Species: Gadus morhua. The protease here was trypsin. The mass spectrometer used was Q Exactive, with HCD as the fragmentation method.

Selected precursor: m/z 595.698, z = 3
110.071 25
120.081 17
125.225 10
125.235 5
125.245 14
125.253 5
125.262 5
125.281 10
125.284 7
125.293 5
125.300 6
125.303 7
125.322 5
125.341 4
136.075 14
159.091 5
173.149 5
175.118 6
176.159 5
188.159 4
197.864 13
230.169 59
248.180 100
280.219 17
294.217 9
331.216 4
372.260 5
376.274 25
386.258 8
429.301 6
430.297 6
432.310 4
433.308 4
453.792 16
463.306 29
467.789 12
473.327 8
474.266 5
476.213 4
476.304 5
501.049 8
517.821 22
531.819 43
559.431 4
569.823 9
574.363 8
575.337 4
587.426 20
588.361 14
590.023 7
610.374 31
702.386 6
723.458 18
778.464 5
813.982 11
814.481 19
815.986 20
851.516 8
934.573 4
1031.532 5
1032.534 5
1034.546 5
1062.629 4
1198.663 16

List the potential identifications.
[TMT6plex]-K[TMT6plex]PSYQLFSK[TMT6plex]
Certainty: 90%

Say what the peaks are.
ion	m/z
y1	376.274
y2	463.306
y3	610.374
y4	723.458
y5	851.516
y8	1198.663
b1	587.426
b1²⁺	294.217
b3²⁺	386.258
b4	934.573
b4²⁺	467.789
b5	1062.629
b5²⁺	531.819
b6²⁺	588.361
a1	559.431
p-NH3³⁺	590.023
internal PSYQ	476.213
imm F	120.081
imm Y	136.075
whole tag	230.169

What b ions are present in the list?
b1, b3, b4, b5 and b6.